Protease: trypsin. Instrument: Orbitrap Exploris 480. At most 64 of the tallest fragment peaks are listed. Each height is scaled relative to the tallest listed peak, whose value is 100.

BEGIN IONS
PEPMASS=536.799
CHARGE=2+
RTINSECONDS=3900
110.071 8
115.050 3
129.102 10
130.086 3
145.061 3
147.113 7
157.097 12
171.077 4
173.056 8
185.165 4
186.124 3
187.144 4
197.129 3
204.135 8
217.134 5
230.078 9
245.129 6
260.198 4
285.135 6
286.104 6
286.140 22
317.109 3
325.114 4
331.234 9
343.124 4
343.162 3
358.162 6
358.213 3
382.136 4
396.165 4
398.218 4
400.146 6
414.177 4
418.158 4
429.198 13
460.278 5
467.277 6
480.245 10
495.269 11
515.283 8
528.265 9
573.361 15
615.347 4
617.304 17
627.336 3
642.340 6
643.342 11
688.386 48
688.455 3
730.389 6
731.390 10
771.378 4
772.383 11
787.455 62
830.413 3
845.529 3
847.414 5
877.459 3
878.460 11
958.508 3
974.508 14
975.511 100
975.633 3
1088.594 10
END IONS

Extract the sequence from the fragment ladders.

The precursor, m/z 536.799 with charge state 2+, has neutral mass 1071.583 Da.

y series (read from the C-terminus; start 19.018, water plus a proton):
y1 147.113: +128.095 = K
y2 260.198: +113.085 = L/I
y3 331.234: +71.036 = A
y4 460.278: +129.044 = E
y5 573.361: +113.083 = L/I
y6 688.386: +115.025 = D
y7 787.455: +99.069 = V
MH+ exceeds the last y ion by 285.14, corresponding to a gap that may be E + R, or V + W (this step gives no order)

b ladder from the N-terminus, baseline proton = 1.007:
b2 173.056: +172.049 = a gap that may be D + G (this step gives no order)
b3 286.140: +113.084 = L/I

Sequence with mass gaps: {172.049}LVDLEALK. Each L may be isoleucine.

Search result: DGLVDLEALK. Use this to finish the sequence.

DG accounts for the 172.049 gap (calc. 172.048).
Total: 1071.581 Da calculated, 1071.583 Da from the precursor.

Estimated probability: 99%
Peak assignments: {"y1-H2O": 129.102, "y1-NH3": 130.086, "a2": 145.061, "y1": 147.113, "b2": 173.056, "y2": 260.198, "b3": 286.140, "y3": 331.234, "int DLE": 358.162, "int DLEA": 429.198, "y4": 460.278, "y5": 573.361, "y6": 688.386, "y7": 787.455}
Likely co-fragmented peptide: VGGDSTLPFLHFEGK [z=3] - b2 157.097, y2 204.135, y4 480.245, y5 617.304, y6 730.389, y7 877.459, y8 974.508